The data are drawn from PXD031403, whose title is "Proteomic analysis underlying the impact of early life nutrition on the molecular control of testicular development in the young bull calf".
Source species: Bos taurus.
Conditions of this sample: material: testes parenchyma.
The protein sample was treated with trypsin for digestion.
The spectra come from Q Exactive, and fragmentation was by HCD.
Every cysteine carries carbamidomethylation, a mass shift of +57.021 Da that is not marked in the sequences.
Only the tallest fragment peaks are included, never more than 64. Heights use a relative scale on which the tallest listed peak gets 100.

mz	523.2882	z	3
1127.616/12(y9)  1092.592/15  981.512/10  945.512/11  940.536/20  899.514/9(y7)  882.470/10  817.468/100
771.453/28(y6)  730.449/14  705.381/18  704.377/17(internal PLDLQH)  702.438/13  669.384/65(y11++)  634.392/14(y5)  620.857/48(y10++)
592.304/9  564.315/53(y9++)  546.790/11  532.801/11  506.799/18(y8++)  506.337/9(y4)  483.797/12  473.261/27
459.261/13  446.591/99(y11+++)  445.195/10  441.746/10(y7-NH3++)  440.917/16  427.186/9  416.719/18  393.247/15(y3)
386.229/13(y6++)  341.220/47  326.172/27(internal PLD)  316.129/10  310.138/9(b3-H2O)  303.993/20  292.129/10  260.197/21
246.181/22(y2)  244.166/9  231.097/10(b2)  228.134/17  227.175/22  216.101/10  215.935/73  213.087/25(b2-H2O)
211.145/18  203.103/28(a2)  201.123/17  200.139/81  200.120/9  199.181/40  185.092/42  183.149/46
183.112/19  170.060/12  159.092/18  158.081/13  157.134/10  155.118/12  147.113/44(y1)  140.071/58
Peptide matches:
* ETPLDLQHQLFVK: almost certain
Molecular formula: C72H114N18O21 | Calculated mass: 1566.8406 Da | Share of listed intensity explained: 37% | Source protein: Chitobiosyldiphosphodolichol beta-mannosyltransferase (ALG1, F1N2J7) | Position in protein: 224-236 | Organism: Bos taurus | Measured neutral mass: 1566.843 Da | Order not shown by the fragments: E1-T2